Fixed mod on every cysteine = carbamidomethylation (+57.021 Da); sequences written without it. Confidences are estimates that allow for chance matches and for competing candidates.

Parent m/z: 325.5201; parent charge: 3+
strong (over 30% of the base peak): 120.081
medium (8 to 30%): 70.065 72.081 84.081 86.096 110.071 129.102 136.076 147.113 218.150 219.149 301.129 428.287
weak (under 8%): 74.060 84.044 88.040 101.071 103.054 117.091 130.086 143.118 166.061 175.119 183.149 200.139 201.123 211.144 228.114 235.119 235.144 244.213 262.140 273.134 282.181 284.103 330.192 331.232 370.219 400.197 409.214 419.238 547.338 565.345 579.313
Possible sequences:
  FVYHPLAK [99%]
Elemental formula: C49H71N11O10 | Calculated mass: 973.5385 Da | Precursor error: -0.1 ppm | Matched intensity: 87% | Cleavages seen: 5 of 7 | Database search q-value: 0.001 | Organism: Helicobacter pylori | Residues the ladder does not order: F1-Y3
Fragment annotation:
- 70.065: immonium P
- 72.081: immonium V
- 74.060: y1^2
- 84.081: immonium K-NH3
- 86.096: immonium L/I
- 110.071: immonium H
- 120.081: immonium F
- 129.102: y1-H2O
- 130.086: y1-NH3
- 136.076: immonium Y
- 147.113: y1
- 183.149: PL-CO internal
- 200.139: y2-H2O
- 201.123: y2-NH3
- 211.144: PL internal
- 218.150: y2
- 219.149: a2
- 235.119: HP internal
- 273.134: YH-CO internal
- 282.181: PLA internal
- 301.129: YH internal
- 331.232: y3
- 400.197: VYH internal
- 419.238: HPLA internal
- 428.287: y4
- 565.345: y5

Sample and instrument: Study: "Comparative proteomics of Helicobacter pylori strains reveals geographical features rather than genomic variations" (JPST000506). Sample details: organism: Helicobacter pylori. Protease: trypsin.